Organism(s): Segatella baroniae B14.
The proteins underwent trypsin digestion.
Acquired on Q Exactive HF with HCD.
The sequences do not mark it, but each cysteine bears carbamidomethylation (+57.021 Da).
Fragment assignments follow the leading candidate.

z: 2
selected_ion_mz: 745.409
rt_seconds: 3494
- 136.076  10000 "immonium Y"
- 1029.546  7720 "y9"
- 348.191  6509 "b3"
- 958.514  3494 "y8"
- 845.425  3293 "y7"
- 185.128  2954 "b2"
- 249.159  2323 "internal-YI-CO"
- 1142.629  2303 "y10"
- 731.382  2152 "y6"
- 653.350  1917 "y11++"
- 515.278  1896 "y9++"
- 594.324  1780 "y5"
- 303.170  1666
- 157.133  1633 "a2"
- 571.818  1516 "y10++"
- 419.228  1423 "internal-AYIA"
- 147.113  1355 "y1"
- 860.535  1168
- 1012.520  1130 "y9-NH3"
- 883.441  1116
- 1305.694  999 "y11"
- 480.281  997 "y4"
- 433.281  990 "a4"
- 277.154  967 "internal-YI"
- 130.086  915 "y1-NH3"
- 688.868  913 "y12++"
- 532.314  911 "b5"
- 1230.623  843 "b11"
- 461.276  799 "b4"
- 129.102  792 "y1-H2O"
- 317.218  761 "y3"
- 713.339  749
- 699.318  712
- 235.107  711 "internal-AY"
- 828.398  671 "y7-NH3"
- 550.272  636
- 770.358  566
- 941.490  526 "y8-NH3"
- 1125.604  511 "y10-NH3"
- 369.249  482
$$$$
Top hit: LAYIALNHNYGIK
Probability correct: 0.99
Other contenders: none close
Modifications: none; Molecular formula: C70H108N18O18; Intensity explained: 90%